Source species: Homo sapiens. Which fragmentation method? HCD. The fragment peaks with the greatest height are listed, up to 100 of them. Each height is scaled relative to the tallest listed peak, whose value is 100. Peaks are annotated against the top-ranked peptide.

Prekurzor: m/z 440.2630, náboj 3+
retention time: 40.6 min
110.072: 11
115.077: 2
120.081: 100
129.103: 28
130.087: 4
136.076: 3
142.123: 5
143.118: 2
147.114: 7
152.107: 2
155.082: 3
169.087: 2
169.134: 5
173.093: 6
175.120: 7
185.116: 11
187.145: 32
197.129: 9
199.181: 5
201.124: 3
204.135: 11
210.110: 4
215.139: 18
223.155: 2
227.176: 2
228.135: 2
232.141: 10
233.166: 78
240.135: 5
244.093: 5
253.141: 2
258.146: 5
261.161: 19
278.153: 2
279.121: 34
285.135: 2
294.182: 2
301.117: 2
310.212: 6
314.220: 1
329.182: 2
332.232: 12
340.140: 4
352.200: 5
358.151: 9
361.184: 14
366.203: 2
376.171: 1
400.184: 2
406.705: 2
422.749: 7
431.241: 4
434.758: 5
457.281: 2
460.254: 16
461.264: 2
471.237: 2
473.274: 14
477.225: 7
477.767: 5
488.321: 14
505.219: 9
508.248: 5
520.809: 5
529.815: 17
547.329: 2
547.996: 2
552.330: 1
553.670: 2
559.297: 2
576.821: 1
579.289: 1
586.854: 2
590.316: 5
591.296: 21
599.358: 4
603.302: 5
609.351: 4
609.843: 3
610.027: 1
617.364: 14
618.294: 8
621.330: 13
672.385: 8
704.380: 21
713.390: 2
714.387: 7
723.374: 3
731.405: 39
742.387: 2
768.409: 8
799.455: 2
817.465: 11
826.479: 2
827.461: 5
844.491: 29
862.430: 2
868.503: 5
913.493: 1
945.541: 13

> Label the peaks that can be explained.
147.114	y1 +K
204.135	y2 +G
332.232	y3 +K
488.321	y5 +GV
617.364	y6 +E
731.405	y7 +N
844.491	y8 +L
422.749	y8(2+)
945.541	y9 +T
473.274	y9(2+)
529.815	y10(2+) +L
261.161	b2 +FI
129.103	y1-H2O
130.087	y1-NH3
314.220	y3-H2O
599.358	y6-H2O
714.387	y7-NH3
826.479	y8-H2O
827.461	y8-NH3
520.809	y10-H2O(2+)
457.281	b4-H2O
233.166	a2
187.145	internal LT-CO
197.129	internal LT-H2O
199.181	internal IL-CO
215.139	internal LT
227.176	internal IL
228.135	internal LN
244.093	internal NE
301.117	internal NEG
329.182	internal TLN
400.184	internal NEGV
120.081	Imm-F

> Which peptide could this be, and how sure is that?
FILTLNEGVKGK, probability 99%